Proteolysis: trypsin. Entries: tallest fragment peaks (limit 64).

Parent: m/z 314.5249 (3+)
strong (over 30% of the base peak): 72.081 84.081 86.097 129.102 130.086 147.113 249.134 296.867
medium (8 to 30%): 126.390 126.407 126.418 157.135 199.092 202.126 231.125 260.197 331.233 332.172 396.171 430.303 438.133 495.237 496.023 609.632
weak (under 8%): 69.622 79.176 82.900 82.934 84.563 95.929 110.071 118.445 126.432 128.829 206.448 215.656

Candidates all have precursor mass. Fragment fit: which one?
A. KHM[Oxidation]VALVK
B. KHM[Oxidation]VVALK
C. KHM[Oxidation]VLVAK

Answer: B
The counts of b and y ions that match are 3 for A, 5 for B and 3 for C.

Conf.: very strong, 99%
Fragment annotation:
| m/z | ion |
|---|---|
| 147.113 | y1 |
| 260.197 | y2 |
| 331.233 | y3 |
| 430.303 | y4 |
| 215.656 | y4²⁺ |
| 129.102 | y1-H2O |
| 130.086 | y1-NH3 |
| 249.134 | b2-NH3 |
| 396.171 | b3-NH3 |
| 495.237 | b4-NH3 |
| 72.081 | Imm-V |
| 84.081 | Imm-K-NH3 |
| 86.097 | Imm-L/I |
| 110.071 | Imm-H |